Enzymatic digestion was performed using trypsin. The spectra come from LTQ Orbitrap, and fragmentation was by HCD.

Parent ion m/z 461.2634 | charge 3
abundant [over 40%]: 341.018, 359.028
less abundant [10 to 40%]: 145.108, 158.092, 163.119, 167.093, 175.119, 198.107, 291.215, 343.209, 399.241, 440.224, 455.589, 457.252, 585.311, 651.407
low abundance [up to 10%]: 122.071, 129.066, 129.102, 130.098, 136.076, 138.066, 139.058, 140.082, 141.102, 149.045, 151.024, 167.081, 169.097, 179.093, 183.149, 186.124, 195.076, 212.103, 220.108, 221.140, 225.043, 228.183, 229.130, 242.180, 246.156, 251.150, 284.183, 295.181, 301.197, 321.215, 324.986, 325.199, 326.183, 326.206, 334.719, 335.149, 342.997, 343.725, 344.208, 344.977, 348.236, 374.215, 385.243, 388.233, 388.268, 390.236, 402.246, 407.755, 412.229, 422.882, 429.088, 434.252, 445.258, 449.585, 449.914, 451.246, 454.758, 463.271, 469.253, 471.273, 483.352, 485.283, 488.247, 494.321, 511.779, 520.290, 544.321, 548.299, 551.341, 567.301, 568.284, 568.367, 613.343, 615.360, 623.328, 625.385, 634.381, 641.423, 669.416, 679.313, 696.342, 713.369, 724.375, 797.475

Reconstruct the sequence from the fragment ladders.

With m/z 461.2634 and charge 3+, the precursor has a neutral mass of 1380.768 Da.

y series from the C-terminal end, starting value H2O + H+ (19.018):
y1 175.119: +156.101 = R
y2 246.156: +71.037 = A
y3 343.209: +97.053 = P
y4 457.252: +114.043 = N
y5 585.311: +128.059 = Q
y6 713.369: +128.058 = Q
Step from the last y ion to MH+: 668.41 = a stretch of undetermined residues

The b ladder begins at 1.007 (a proton) and is read from the N-terminus:
b(n) 568.367: +567.360 = a stretch of undetermined residues
b(n) 669.416: +101.049 = T
b(n) 797.475: +128.059 = Q

Putting the steps together: [gap 567.360]TQQNPAR. This is not a full sequence.

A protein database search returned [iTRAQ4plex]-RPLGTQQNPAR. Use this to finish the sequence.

[iTRAQ4plex]-RPLG weighs 567.361, for the gap of 567.360.
The whole peptide comes to 1380.771 Da, against 1380.768 measured.

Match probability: 99%
Peak labels: {"175.119": "y(1)", "457.252": "y(4)", "343.209": "y(3)", "651.407": "b(5)-H2O", "585.311": "y(5)", "455.589": "parent-NH3³⁺", "399.241": "b(6)²⁺", "145.108": "intact tag", "158.092": "y(1)-NH3", "440.224": "y(4)-NH3", "568.284": "y(5)-NH3", "326.206": "b(5)-H2O²⁺", "568.367": "b(4)", "463.271": "b(7)²⁺", "390.236": "b(6)-H2O²⁺", "494.321": "b(3)-NH3", "326.183": "y(3)-NH3", "696.342": "y(6)-NH3", "797.475": "b(6)", "511.779": "b(8)-NH3²⁺", "325.199": "y(3)-H2O", "551.341": "b(4)-NH3", "520.290": "b(8)²⁺", "483.352": "a(3)", "669.416": "b(5)", "641.423": "a(5)", "246.156": "y(2)", "713.369": "y(6)", "454.758": "b(7)-NH3²⁺", "229.130": "y(4)²⁺"}